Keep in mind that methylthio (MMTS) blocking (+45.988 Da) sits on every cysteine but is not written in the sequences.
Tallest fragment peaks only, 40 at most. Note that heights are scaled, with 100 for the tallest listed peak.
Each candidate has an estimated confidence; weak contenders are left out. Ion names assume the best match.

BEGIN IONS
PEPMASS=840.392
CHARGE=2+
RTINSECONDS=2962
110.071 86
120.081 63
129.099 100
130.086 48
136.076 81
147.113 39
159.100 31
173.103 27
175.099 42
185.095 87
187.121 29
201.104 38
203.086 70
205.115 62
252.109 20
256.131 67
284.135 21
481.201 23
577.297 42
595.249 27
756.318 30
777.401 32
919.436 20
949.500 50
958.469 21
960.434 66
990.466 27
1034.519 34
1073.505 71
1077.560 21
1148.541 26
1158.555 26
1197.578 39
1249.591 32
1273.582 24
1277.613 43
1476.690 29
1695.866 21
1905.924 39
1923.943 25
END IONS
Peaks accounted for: 185.10 b2-H2O; 136.08 imm Y; 1073.51 y9; 256.13 b3-H2O; 960.43 y8; 120.08 imm F; 205.12 y2; 1277.61 y11; 1197.58 b11; 1034.52 b10
Peptide: TTAEGFLGKEYYDSV - 0.90
Molecular formula: C76H110N16O27 | Matched intensity: 36% | Bonds covered: 6 of 14 | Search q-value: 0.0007 | Order taken from the database: T1-E4, G5-F6, G8-E10, Y12-D13, S14-V15

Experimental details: Sampled organism(s): Acipenser baerii. Experimental condition: material: seminal plasma; treatment: LH-RH injection. The peptides come from proteins digested with trypsin. Instrument = Orbitrap Exploris 480.